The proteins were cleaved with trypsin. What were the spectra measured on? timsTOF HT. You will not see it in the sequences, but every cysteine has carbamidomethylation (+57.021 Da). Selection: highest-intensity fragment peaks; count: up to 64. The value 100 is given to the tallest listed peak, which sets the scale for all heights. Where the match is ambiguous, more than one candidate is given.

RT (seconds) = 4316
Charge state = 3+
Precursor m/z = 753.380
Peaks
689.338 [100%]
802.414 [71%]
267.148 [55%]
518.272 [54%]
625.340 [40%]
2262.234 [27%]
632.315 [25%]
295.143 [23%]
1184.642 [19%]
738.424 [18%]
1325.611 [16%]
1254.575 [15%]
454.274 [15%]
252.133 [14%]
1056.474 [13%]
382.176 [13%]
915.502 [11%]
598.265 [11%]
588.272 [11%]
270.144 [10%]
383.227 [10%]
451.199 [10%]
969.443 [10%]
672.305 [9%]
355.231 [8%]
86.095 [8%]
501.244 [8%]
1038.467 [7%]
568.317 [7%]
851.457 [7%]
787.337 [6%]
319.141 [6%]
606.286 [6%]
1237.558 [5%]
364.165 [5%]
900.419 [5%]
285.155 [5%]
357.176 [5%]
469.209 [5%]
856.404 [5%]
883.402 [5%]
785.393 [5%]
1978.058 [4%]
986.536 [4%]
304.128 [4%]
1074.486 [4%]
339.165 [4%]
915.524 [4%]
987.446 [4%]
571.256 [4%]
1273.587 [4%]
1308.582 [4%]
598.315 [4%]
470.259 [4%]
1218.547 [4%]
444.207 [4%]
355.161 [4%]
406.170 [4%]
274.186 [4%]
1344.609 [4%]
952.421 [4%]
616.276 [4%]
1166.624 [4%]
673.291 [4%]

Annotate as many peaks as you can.
86.095  imm L/I
252.133  PTA-H2O internal
267.148  a2
270.144  PTA internal
274.186  y2
285.155  GNL internal
295.143  b2
319.141  FGN internal
355.231  AILG internal
357.176  SPTA internal
364.165  b3-H2O
382.176  b3
383.227  PTAI internal
406.170  SFGN internal
451.199  b4-H2O
454.274  y4-CH4SO
469.209  b4
501.244  y4-NH3
518.272  y4
568.317  y5-CH4SO
598.265  b5-H2O
616.276  b5
625.340  y6-CH4SO
632.315  y5
672.305  y6-NH3
673.291  b6
689.338  y6
738.424  y7-CH4SO
785.393  y7-NH3
787.337  b7
802.414  y7
883.402  b8-NH3
900.419  b8
915.502  y8
969.443  b9-H2O
986.536  y9
987.446  b9
1056.474  b10-H2O
1074.486  b10
1166.624  y11-H2O
1184.642  y11
1254.575  b12-H2O
1325.611  b13-H2O

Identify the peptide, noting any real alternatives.
FFSSFGNLSSPTAILGNPM[Oxidation]VR
Conf.: 98%

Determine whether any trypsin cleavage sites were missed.
No, none.

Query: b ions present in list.
b2, b3, b4, b5, b6, b7, b8, b9 and b10.

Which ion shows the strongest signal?
At m/z 689.338 the ion is y6, which denotes the last 6 residues (GNPMVR), charge 1+.